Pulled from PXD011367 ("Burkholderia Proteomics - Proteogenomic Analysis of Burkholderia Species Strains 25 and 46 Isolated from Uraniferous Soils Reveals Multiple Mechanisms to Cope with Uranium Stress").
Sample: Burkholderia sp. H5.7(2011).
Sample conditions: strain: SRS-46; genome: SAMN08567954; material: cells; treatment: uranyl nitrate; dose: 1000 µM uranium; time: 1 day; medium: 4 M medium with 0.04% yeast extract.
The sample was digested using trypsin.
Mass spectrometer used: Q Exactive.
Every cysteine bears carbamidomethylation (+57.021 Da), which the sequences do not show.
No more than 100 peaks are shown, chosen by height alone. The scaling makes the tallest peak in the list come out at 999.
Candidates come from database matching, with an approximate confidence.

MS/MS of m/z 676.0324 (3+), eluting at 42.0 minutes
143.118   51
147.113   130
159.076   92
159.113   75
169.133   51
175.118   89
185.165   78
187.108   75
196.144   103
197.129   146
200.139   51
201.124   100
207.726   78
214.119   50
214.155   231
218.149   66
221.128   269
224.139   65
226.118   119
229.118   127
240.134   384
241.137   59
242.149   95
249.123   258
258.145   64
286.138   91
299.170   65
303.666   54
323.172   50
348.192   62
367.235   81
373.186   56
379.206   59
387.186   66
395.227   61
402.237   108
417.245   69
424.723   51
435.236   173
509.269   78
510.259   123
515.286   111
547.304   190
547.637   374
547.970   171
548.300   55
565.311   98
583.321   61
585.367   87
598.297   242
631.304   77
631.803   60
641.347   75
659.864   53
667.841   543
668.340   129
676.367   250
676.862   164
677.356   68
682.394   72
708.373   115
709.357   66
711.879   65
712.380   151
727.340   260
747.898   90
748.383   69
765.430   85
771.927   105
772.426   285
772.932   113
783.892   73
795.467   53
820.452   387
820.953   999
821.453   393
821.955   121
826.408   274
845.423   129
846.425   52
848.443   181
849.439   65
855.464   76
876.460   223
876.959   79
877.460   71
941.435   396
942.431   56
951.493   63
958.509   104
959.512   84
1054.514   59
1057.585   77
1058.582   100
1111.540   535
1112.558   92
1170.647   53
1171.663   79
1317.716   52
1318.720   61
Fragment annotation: 147.11: y1, 218.15: y2, 417.25: y5, 708.37: y7, 845.42: y8, 958.51: y9, 1057.59: y10, 1170.65: y11, 1317.72: y12, 771.93: y14++, 820.45: y15++, 159.08: b2, 258.15: b3, 387.19: b4, 709.36: b7, 1318.72: b12, 659.86: b12++, 200.14: y2-H2O, 201.12: y2-NH3, 876.46: y16-NH3++, 240.13: b3-H2O, 951.49: b9-H2O, 214.12: int(AAA), 323.17: int(PPQ), 373.19: int(PQF), 583.32: int(PPQFI), 682.39: int(PPQFIV), 241.14: b3-H2O isotope, 846.43: y8 isotope, 876.96: y16-NH3++ isotope, 877.46: y16-NH3++ 2nd isotope, 959.51: y9 isotope, 1058.58: y10 isotope
Rank 1: ASVEPPQFIVLHYQGAAAK [firm]
Formula: C94H144N24O26; Theoretical neutral mass: 2025.0684 Da; Intensity explained: 24%; Bonds covered: 13 of 18; Neutral mass: 2025.075 Da; Residues whose order the peaks leave open: A1-S2, P6-Q7, Y13-Q14, G15-A17